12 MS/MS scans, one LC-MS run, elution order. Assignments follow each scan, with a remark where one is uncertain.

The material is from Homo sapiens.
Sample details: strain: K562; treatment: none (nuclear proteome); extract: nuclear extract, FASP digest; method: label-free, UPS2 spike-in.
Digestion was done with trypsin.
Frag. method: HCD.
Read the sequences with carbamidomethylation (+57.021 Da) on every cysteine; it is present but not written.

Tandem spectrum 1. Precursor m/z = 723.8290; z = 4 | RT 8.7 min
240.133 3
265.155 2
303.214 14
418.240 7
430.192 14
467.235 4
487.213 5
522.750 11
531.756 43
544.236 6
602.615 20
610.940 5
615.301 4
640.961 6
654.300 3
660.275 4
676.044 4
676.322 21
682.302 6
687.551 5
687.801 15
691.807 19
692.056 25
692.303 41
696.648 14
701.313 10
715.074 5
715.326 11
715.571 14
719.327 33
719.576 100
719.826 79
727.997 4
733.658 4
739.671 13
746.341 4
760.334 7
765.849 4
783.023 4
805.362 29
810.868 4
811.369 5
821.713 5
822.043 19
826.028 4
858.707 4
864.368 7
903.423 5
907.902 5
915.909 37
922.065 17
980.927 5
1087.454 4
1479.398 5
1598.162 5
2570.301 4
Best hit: KGEDGKGNGEDGKEKGEDEKEEEDRK (0.99)
Chemical formula: C114H186N36O52 | Mass error: -5.1 ppm | Precursor neutral mass: 2891.287 Da | Order taken from the database: G2-D4, G7-E10, G12-K13, G16-D18, R25-K26
Peaks accounted for:
mz,ion
303.214,y2+
418.240,y3+
430.192,b4+
467.235,y7++
487.213,b5+
522.750,y8-H2O++
531.756,y8++
544.236,b11++
602.615,y15+++
610.940,b18+++
615.301,b6+
640.961,y16+++
676.322,y5+
682.302,y11++
691.807,y25++++
692.056,y25++++ 13C
692.303,b14-H2O++
696.648,b20+++
701.313,b14++
719.327,parent-H2O++++
719.576,parent-NH3++++
719.826,parent-NH3++++ 13C
739.671,b21+++
746.341,y12++
805.362,y6+
810.868,y13++
811.369,y13++ 13C
821.713,y22+++
903.423,y15++
915.909,b18++
922.065,y25+++
1087.454,b11+

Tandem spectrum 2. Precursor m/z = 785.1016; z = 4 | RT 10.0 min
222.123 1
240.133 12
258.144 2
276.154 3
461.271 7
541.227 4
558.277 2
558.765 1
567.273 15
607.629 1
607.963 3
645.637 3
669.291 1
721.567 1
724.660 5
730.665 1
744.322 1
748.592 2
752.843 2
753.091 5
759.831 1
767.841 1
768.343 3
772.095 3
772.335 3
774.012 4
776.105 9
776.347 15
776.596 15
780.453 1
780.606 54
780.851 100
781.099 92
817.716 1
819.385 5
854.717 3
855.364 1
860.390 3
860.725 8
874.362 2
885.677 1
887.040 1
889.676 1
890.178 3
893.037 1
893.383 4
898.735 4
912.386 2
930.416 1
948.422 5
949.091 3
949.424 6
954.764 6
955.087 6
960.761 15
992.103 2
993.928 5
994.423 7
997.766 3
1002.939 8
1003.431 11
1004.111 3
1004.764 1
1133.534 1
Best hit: EKGEDEKEEEDRKETGDGKENEDGKEK (0.90)
Chemical formula: C124H201N37O58 | Mass error: -4.6 ppm | Precursor neutral mass: 3136.377 Da | Order taken from the database: G3-E4, E6-E10, D11-K13, E14-D17, G18-K19, N21-E22, G24-K25
Peaks accounted for:
mz,ion
240.133,b2-H2O+
258.144,b2+
276.154,y2+
461.271,y4+
541.227,b5-H2O+
558.765,y10-NH3++
567.273,y10++
645.637,y17+++
730.665,b19+++
752.843,y26++++
753.091,y26++++ 13C
759.831,y14-NH3++
768.343,y14++
780.606,parent-H2O++++
780.851,parent-NH3++++
781.099,parent-NH3++++ 13C
819.385,y7+
854.717,b22+++
860.390,y22+++
860.725,y22+++ 13C
893.037,b23+++
898.735,y23+++
930.416,y8-H2O+
948.422,y8+
949.424,y8+ 13C
954.764,b25+++
960.761,y25+++
993.928,b17-H2O++
994.423,b17-NH3++
997.766,b26+++
1002.939,b17++
1133.534,y10+

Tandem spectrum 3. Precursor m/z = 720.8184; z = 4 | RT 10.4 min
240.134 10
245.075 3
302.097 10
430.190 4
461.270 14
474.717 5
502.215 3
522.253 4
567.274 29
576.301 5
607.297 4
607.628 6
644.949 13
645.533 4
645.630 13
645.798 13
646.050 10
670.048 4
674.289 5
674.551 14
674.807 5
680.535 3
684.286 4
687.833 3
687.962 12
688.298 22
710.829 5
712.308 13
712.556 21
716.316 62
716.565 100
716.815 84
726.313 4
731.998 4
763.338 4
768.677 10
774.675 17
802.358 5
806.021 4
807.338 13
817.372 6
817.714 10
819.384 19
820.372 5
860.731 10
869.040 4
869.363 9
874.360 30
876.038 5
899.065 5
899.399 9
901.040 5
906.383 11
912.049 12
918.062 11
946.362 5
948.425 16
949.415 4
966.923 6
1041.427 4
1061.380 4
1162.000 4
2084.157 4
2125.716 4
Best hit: GEDEKEEEDRKETGDGKENEDGKEK (0.99)
Chemical formula: C113H182N34O54 | Mass error: -3.3 ppm | Precursor neutral mass: 2879.244 Da | Order taken from the database: G1-D3, R10-D15, G16-K17, N19-E20, G22-K23
Peaks accounted for:
mz,ion
245.075,int(ED)
302.097,b3+
430.190,int(DGKE)
461.270,y4+
474.717,y8++
502.215,int(EDEK)
567.274,y10++
576.301,y5+
607.297,y16+++
607.628,y16+++ 13C
644.949,b17+++
645.630,y17+++
687.962,b18+++
688.298,b18+++ 13C
716.316,parent-H2O++++
716.565,parent-NH3++++
716.815,parent-NH3++++ 13C
774.675,y20+++
802.358,y7-NH3+
807.338,b21+++
817.372,y21+++
819.384,y7+
869.040,b23+++
874.360,b15++
912.049,b24+++
946.362,b8+
948.425,y8+
966.923,b17++
1061.380,b9+

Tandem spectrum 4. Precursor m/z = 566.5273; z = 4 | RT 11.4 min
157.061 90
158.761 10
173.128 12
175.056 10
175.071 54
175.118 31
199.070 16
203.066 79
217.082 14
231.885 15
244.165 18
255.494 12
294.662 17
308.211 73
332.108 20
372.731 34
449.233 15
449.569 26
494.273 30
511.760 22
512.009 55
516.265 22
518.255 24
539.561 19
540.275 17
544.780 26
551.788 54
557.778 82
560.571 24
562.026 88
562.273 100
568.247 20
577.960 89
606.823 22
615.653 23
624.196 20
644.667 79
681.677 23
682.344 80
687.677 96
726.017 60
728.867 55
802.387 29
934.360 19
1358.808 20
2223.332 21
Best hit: SDESIKEEDKDQDEKRRR (0.99)
Chemical formula: C89H151N31O38 | Mass error: -1.6 ppm | Precursor neutral mass: 2262.080 Da | Order taken from the database: D9-K10, Q12-D13
Peaks accounted for:
mz,ion
175.071,a2+
175.118,y1+
199.070,int(ES-H2O)
203.066,b2+
217.082,int(ES)
244.165,y3++
308.211,y4++
332.108,b3+
372.731,y5++
449.233,y10+++
494.273,y7++
551.788,y8++
562.026,parent-H2O++++
562.273,parent-NH3++++
577.960,y13+++
606.823,y9-H2O++
615.653,y14+++
644.667,y15+++
687.677,y16+++
726.017,y17+++
728.867,y11-H2O++
802.387,y12++

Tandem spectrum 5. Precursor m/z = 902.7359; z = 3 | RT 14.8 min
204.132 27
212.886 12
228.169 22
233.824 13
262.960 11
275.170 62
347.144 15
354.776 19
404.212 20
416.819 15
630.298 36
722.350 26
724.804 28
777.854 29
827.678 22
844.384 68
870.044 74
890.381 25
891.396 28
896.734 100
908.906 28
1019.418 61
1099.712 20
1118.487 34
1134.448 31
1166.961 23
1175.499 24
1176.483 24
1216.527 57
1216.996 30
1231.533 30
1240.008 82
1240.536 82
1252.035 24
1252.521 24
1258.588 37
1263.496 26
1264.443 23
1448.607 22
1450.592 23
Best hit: VKEDEKEREDGKEDEGGNEEEAGK (0.90)
Chemical formula: C107H172N32O50 | Mass error: -1.5 ppm | Precursor neutral mass: 2705.186 Da | Order taken from the database: V1-K2, D4-D10, G11-K12, G16-E20, G23-K24
Peaks accounted for:
mz,ion
204.132,y2+
228.169,b2+
275.170,y3+
404.212,y4+
722.350,b12++
724.804,y14++
777.854,b13-H2O++
844.384,b14++
890.381,y9+
896.734,parent-H2O+++
908.906,b15++
1019.418,y10+
1134.448,y11+
1166.961,y21-NH3++
1175.499,y21++
1216.527,b21++
1240.008,y22++
1252.035,b22++
1258.588,b10+
1263.496,y12+
1448.607,y14+

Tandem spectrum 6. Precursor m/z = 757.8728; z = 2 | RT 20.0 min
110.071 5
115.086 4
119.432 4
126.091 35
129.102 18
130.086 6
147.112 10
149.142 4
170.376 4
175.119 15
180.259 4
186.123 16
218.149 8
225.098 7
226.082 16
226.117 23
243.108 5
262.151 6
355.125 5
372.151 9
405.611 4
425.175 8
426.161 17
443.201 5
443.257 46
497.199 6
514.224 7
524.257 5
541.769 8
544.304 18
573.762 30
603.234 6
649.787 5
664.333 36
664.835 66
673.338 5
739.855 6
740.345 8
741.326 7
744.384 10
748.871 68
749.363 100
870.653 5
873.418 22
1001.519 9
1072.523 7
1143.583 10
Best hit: QNEAAKEAETPQAK (0.99)
Chemical formula: C62H103N19O25 | Mass error: -4.1 ppm | Precursor neutral mass: 1513.731 Da | Order taken from the database: Q1-N2, P11-Q12
Peaks accounted for:
mz,ion
129.102,y1-H2O+
130.086,y1-NH3+
147.112,y1+
218.149,y2+
225.098,b2-H2O+
226.082,b2-NH3+
226.117,int(PQ)
243.108,b2+
355.125,b3-NH3+
372.151,b3+
425.175,b4-H2O+
426.161,b4-NH3+
443.257,y4+
497.199,b5-NH3+
514.224,b5+
544.304,y5+
673.338,y6+
744.384,y7+
748.871,parent-H2O++
749.363,parent-NH3++
873.418,y8+
1001.519,y9+
1143.583,y11+

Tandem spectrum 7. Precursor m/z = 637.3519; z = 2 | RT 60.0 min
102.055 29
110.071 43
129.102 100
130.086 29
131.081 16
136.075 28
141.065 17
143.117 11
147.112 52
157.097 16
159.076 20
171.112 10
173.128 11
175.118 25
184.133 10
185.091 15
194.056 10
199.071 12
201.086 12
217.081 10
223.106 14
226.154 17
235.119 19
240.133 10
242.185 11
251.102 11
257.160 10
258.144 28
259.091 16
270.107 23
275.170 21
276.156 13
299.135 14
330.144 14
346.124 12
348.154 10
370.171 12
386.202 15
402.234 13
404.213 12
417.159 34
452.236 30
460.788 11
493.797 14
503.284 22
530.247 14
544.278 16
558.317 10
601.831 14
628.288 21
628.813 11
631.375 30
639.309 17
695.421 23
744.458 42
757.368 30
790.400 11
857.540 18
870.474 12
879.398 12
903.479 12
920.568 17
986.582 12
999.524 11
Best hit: (+43.01)-DEELLKVKEK (0.70) or RTQLEEIQQK with an M+1 precursor (0.15)
Precursor neutral mass: 1272.689 Da
Peaks accounted for for the leading candidate:
mz,ion
102.055,E immonium
129.102,y1-H2O+
130.086,y1-NH3+
147.112,y1+
258.144,y2-H2O+
276.156,y2+
386.202,b6++
870.474,b7+

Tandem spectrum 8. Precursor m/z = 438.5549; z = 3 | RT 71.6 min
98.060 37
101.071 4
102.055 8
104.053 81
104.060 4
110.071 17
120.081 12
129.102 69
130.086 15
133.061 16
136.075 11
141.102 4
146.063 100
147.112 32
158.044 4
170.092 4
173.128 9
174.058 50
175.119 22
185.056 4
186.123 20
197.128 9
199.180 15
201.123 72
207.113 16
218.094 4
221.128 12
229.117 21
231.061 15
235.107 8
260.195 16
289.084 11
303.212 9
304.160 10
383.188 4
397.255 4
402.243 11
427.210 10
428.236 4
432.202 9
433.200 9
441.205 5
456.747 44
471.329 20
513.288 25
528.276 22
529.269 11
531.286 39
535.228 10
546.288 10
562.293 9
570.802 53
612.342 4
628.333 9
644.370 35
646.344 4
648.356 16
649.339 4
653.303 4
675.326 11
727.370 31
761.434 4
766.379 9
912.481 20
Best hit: (+42.01)-MDLGKDQSHLK (0.99)
Chemical formula: C55H92N16O19S | Mass error: -1.3 ppm | Precursor neutral mass: 1312.643 Da | Order taken from the database: Q7-S8
Peaks accounted for:
mz,ion
101.071,Q immonium
104.053,M immonium
110.071,H immonium
129.102,y1-H2O+
130.086,y1-NH3+
146.063,a1+
147.112,y1+
174.058,b1+
186.123,int(GK)
201.123,int(DL-CO)
229.117,int(DL)
260.195,y2+
289.084,b2+
397.255,y3+
428.236,y7++
456.747,y8++
513.288,y9++
562.293,y10-NH3++
570.802,y10++
612.342,y5+
727.370,y6+
912.481,y8+

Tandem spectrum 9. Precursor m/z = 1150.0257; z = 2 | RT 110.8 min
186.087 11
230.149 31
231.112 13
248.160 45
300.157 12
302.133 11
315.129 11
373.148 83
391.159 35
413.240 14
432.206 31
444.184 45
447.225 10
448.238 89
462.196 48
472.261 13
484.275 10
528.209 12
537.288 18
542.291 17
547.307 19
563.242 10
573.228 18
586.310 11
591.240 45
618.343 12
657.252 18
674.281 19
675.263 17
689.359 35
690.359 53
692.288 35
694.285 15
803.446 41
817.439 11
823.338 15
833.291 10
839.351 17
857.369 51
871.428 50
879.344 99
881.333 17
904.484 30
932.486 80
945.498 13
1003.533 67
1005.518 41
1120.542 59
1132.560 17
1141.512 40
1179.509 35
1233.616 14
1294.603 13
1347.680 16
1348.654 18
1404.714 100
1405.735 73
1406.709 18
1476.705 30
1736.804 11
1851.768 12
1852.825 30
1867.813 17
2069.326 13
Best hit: TKSDMMEENIDTSAQAVAETK (0.99)
Chemical formula: C92H155N25O39S2 | Mass error: +0.6 ppm | Precursor neutral mass: 2298.037 Da | Order taken from the database: T1-K2, S3-D4, A14-Q15, A18-E19, T20-K21
Peaks accounted for:
mz,ion
230.149,b2+
248.160,y2+
300.157,b3-NH3+
302.133,int(AET)
432.206,b4+
448.238,y4+
547.307,y5+
563.242,b5+
618.343,y6+
694.285,b6+
817.439,y8+
823.338,b7+
904.484,y9+
1005.518,y10+
1120.542,y11+
1141.512,parent-NH3++
1179.509,b10+
1233.616,y12+
1347.680,y13+
1476.705,y14+
1736.804,y16+
1867.813,y17+

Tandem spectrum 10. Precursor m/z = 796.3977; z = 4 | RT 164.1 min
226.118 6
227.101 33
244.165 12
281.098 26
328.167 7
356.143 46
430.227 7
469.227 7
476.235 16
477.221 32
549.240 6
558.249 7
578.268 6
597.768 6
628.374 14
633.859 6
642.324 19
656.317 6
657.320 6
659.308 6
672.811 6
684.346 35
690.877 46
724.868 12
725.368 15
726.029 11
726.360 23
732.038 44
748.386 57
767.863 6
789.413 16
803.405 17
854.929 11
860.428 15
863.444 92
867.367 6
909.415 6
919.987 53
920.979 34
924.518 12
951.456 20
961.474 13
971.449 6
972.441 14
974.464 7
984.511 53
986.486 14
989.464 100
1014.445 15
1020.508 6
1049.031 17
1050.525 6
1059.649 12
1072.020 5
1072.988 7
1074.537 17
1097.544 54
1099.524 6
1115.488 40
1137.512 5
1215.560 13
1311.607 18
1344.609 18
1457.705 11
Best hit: KLNFNGEGEPEELMVDNWRPAQPLKN(+0.98)R (0.90)
Chemical formula: C139H216N40O44S | Mass error: +0.1 ppm | Precursor neutral mass: 3181.562 Da | Order taken from the database: K1-E7, M14-V15, W18-R19, P20-Q22, P23-R27
Peaks accounted for:
mz,ion
226.118,int(QP)
227.101,int(EP)
356.143,int(EPE)
469.227,int(PEEL)
628.374,y5+
633.859,y10++
672.811,b12++
690.877,y11++
732.038,y18+++
748.386,y12++
789.413,y13-NH3++
803.405,b7+
854.929,y14-NH3++
860.428,b8+
863.444,y14++
919.987,y15++
924.518,y8+
961.474,a9+
971.449,b9-H2O+
972.441,b9-NH3+
984.511,y16++
989.464,b9+
1049.031,y17++
1097.544,y18++
1215.560,b11+
1344.609,b12+
1457.705,b13+

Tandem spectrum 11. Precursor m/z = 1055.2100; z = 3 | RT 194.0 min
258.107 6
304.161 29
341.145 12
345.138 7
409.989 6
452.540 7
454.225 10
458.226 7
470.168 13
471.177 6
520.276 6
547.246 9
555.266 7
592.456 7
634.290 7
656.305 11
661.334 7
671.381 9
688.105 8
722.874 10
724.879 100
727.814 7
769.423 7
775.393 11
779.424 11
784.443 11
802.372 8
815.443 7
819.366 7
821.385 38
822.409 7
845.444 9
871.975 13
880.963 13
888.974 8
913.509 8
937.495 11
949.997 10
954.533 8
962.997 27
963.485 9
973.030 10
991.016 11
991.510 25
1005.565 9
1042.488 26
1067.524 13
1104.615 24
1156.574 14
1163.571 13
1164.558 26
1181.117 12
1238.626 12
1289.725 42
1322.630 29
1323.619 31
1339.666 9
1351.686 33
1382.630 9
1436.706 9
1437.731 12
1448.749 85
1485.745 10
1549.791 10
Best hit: GAGNTSSLNPLAVGFVQTPPVISSAHIQDER with an M+1 precursor (0.90)
Chemical formula: C137H220N40O46 | Precursor neutral mass: 3162.608 Da (M+1 peak) | Order taken from the database: G1-N9, P10-V13, G14-F15, P20-I22, S23-I27, Q28-D29, E30-R31
Peaks accounted for:
mz,ion
304.161,y2+
471.177,b6-NH3+
547.246,y4+
724.879,y13++
775.393,y14++
802.372,b9+
888.974,y16++
991.016,y18++
991.510,y18++ 13C
1042.488,y9+
1181.117,y22++
1351.686,y12+
1448.749,y13+
1485.745,b16+
1549.791,y14+

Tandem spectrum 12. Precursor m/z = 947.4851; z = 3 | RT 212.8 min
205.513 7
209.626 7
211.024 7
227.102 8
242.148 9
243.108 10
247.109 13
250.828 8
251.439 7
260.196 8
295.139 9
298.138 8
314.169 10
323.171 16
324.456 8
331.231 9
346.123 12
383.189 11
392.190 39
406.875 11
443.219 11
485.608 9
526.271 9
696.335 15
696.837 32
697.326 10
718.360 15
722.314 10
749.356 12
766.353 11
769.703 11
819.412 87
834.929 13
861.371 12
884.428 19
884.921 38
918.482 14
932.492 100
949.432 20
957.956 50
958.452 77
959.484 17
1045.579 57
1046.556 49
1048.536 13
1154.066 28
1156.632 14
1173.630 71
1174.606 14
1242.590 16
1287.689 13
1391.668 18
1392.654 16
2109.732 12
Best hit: ALESIKEFQSEEYLQIITEEEALK (0.90)
Chemical formula: C127H202N28O45 | Mass error: -1.6 ppm | Precursor neutral mass: 2839.433 Da | Order taken from the database: A1-E3, S4-F8, S10-E12, Y13-L14, L23-K24
Peaks accounted for:
mz,ion
242.148,int(LQ)
260.196,y2+
314.169,b3+
331.231,y3+
346.123,int(SEE)
383.189,b4-H2O+
696.335,b12++
718.360,y6+
819.412,y7+
918.482,b8+
932.492,y8+
1045.579,y9+
1046.556,b9+
1173.630,y10+
1391.668,b12+